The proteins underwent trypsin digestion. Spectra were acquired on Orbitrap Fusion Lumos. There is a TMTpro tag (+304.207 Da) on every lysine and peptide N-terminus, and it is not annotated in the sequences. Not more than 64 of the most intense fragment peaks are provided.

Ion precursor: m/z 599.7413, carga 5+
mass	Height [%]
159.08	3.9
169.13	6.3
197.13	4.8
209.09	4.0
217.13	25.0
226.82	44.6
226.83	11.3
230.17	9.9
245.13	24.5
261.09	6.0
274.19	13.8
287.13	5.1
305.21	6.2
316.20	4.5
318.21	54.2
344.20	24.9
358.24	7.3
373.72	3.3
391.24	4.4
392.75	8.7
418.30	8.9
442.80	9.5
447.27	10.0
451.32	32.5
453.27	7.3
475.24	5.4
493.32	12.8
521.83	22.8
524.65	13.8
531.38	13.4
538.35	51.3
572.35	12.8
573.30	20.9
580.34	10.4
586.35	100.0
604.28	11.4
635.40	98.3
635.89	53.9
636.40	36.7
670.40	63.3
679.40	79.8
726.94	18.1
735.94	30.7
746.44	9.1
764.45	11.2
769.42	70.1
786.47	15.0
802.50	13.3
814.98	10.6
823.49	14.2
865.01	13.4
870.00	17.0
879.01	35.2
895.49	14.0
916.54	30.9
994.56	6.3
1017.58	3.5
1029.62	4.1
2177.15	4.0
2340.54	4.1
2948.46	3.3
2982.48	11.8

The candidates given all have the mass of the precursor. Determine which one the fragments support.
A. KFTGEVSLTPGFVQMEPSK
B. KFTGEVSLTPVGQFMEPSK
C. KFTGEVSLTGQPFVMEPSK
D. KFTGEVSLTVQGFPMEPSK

C = KFTGEVSLTGQPFVMEPSK. Compare the matched b and y ions: 14 for A, 14 for B, 17 for C and 14 for D.

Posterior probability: 0.99
Explained peaks: 451.32 y1, 538.35 y2, 635.40 y3, 318.21 y3(2+), 764.45 y4, 895.49 y5, 994.56 y6, 442.80 b2(2+), 493.32 b3(2+), 521.83 b4(2+), 586.35 b5(2+), 635.89 b6(2+), 679.40 b7(2+), 735.94 b8(2+), 786.47 b9(2+), 814.98 b10(2+), 879.01 b11(2+), 746.44 y4-18, 373.72 y4-18(2+), 670.40 b7-18(2+), 726.94 b8-18(2+), 870.00 b11-18(2+), 159.08 internal TG, 217.13 internal PF-28, 245.13 internal PF, 261.09 internal ME, 287.13 internal TGQ, 344.20 internal PFV, 475.24 internal PFVM, 604.28 internal PFVME, 305.21 cleaved tag